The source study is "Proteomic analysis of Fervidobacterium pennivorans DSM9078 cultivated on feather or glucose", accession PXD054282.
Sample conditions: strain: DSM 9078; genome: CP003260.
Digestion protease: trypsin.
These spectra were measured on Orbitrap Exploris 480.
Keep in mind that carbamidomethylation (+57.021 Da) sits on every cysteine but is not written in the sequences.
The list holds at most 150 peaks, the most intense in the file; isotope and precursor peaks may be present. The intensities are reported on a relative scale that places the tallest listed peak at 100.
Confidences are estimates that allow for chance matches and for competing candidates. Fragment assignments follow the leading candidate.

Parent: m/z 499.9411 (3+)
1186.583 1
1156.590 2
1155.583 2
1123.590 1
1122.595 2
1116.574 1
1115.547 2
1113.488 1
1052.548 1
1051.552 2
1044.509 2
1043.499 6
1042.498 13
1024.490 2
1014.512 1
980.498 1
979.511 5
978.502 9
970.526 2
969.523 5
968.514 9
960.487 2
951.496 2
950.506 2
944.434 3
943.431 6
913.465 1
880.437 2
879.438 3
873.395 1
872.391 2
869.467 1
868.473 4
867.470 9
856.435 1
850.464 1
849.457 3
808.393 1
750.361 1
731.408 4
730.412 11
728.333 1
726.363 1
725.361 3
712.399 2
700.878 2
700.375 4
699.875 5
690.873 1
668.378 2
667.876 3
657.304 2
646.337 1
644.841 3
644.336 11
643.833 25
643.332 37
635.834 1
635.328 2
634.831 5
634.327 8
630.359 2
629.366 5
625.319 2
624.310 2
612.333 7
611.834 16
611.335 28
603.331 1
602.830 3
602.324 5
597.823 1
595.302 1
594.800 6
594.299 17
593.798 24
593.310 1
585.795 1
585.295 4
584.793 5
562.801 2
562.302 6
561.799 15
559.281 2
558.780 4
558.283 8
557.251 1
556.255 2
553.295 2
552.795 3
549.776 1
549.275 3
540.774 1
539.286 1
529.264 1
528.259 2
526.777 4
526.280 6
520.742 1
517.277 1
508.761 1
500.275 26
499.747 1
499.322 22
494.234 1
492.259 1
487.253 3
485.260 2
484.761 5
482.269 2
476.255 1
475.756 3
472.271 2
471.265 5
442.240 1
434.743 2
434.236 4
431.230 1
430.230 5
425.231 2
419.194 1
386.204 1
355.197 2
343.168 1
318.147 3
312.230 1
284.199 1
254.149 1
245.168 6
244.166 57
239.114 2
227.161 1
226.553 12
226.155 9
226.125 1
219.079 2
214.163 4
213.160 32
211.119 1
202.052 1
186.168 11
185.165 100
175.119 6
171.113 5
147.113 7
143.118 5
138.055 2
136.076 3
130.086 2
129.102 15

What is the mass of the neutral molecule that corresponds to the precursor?
First m/z − 1.00728, then × 3: 1496.801 Da.

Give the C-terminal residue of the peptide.
Lysine [K].

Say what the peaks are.
147.113 (y1), 244.166 (y2), 430.230 (y4), 629.366 (y6), 730.412 (y7), 867.470 (y8), 434.236 (y8(2+)), 968.514 (y9), 484.761 (y9(2+)), 1115.547 (y10), 558.283 (y10(2+)), 1186.583 (y11), 593.798 (y11(2+)), 643.332 (y12(2+)), 699.875 (y13(2+)), 213.160 (b2), 312.230 (b3), 129.102 (y1-H2O), 130.086 (y1-NH3), 226.155 (y2-H2O), 355.197 (y3-H2O), 712.399 (y7-H2O), 849.457 (y8-H2O), 425.231 (y8-H2O(2+)), 950.506 (y9-H2O), 951.496 (y9-NH3), 475.756 (y9-H2O(2+)), 549.275 (y10-H2O(2+)), 1122.595 (y11-CH4SO), 561.799 (y11-CH4SO(2+)), 584.793 (y11-H2O(2+)), 611.335 (y12-CH4SO(2+)), 634.327 (y12-H2O(2+)), 667.876 (y13-CH4SO(2+)), 690.873 (y13-H2O(2+)), 1051.552 (b10-NH3), 526.280 (b10-NH3(2+)), 185.165 (a2), 143.118 (VA-CO internal), 171.113 (VA internal), 211.119 (TH-CO internal), 219.079 (AM[+15.9949] internal), 239.114 (TH internal), 284.199 (IVA internal), 318.147 (VAM[+15.9949] internal), 386.204 (AKGE internal), 419.194 (VAM[+15.9949]T internal), 431.230 (IVAM[+15.9949] internal), 186.168 (a2 13C), 214.163 (b2 13C), 227.161 (y2-H2O 13C), 245.168 (y2 13C), 476.255 (y9-H2O(2+) 13C), 485.260 (y9(2+) 13C), 549.776 (y10-H2O(2+) 13C), 558.780 (y10(2+) 13C), 559.281 (y10(2+) 13C2), 562.302 (y11-CH4SO(2+) 13C), 562.801 (y11-CH4SO(2+) 13C2), 585.295 (y11-H2O(2+) 13C), 585.795 (y11-H2O(2+) 13C2), 594.299 (y11(2+) 13C), 594.800 (y11(2+) 13C2), 595.302 (y11(2+) 13C3), 611.834 (y12-CH4SO(2+) 13C), 612.333 (y12-CH4SO(2+) 13C2), 634.831 (y12-H2O(2+) 13C), 635.328 (y12-H2O(2+) 13C2), 635.834 (y12-H2O(2+) 13C3), 643.833 (y12(2+) 13C), 644.336 (y12(2+) 13C2), 644.841 (y12(2+) 13C3), 668.378 (y13-CH4SO(2+) 13C), 700.375 (y13(2+) 13C), 700.878 (y13(2+) 13C2), 850.464 (y8-H2O 13C), 868.473 (y8 13C), 969.523 (y9 13C), 970.526 (y9 13C2), 1052.548 (b10-NH3 13C), 1123.590 (y11-CH4SO 13C)

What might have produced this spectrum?
VIVAM[+15.9949]THTAKGEPK, probability 0.99

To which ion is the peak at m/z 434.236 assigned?
The peak at m/z 434.236 is assigned to y8(2+), which represents the last 8 residues (HTAKGEPK), charge 2+.